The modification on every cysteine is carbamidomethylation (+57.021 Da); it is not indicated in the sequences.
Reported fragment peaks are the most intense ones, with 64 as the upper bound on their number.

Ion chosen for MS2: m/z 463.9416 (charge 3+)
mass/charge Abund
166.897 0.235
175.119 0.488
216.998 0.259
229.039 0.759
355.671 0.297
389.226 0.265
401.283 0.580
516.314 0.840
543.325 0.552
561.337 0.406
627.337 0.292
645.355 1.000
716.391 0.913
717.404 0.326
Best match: KAFLTLAEDILR (prob. 0.99)
Theoretical neutral mass: 1388.8028 Da | Error: +0.2 ppm | Intensity explained: 70% | Backbone bonds with an ion: 6 of 11 | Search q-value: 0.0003 | Organism: Homo sapiens
Fragment assignments:
175.119 → y1
401.283 → y3
516.314 → y4
543.325 → b5-H2O
561.337 → b5
627.337 → y5-H2O
645.355 → y5
716.391 → y6

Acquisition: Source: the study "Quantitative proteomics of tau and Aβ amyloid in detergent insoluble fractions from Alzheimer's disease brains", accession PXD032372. The sample was prepared from Homo sapiens. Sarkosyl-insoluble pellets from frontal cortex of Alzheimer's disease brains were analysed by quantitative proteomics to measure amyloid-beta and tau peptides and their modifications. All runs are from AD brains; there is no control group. Experimental condition: material: frontal cortex; clinical group: Alzheimer's disease. The proteins were cleaved with Lys-N. Measured on Orbitrap Eclipse (HCD).